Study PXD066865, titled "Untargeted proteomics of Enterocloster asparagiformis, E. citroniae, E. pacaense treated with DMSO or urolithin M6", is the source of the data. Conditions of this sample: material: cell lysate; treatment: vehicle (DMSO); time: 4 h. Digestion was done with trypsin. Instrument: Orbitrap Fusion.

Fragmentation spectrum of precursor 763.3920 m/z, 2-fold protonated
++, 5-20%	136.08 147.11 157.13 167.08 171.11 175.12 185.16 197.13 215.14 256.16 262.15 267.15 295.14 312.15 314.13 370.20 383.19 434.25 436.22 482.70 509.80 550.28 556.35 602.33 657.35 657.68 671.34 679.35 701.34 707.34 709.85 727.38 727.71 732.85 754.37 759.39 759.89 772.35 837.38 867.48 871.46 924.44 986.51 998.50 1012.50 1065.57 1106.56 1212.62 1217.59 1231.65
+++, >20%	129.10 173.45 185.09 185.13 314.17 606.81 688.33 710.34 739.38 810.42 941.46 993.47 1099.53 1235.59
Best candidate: ALEISAMAHNAIER - 0.99
Error: -1.6 ppm | Matched intensity: 25% | Bonds covered: 9 of 13 | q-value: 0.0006 | Source protein: Uroporphyrinogen decarboxylase (ABID13_000135, A0AA41FBU5) | Location: 298-311 | Order not fixed by the main ion series: A1-L2, N10-E13
Assigned peaks:
- 175.12: y1
- 602.33: y5
- 739.38: y6
- 810.42: y7
- 941.46: y8
- 1012.50: y9
- 1099.53: y10
- 1212.62: y11
- 606.81: y11²⁺
- 185.13: b2
- 314.17: b3
- 924.44: y8-NH3
- 157.13: a2